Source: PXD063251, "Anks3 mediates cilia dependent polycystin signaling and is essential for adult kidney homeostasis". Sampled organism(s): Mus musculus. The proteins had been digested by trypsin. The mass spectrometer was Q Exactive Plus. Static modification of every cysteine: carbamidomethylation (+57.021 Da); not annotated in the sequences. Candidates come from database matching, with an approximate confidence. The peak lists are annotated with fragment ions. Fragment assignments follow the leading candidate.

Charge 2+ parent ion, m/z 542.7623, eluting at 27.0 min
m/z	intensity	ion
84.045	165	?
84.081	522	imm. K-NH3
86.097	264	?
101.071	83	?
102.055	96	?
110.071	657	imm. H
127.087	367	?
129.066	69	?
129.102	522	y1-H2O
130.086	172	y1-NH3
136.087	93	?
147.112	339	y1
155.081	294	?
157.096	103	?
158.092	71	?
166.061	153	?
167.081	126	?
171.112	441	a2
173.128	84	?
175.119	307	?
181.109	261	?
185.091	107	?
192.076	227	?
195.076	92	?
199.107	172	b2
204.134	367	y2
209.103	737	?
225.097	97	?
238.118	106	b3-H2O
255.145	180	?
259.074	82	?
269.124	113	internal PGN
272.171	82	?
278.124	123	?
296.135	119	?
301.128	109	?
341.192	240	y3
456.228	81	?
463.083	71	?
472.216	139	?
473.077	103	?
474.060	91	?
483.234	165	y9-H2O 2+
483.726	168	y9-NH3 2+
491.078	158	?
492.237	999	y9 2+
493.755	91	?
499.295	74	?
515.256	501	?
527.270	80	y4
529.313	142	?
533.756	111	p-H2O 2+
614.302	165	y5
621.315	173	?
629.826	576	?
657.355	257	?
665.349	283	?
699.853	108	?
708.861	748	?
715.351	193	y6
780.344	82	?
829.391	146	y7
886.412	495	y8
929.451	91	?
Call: TPGNTSWHGK (secure)
Chemical formula: C47H69N15O15 | Precursor error: +0.3 ppm | Neutral mass: 1083.510 Da | Order not shown by the fragments: none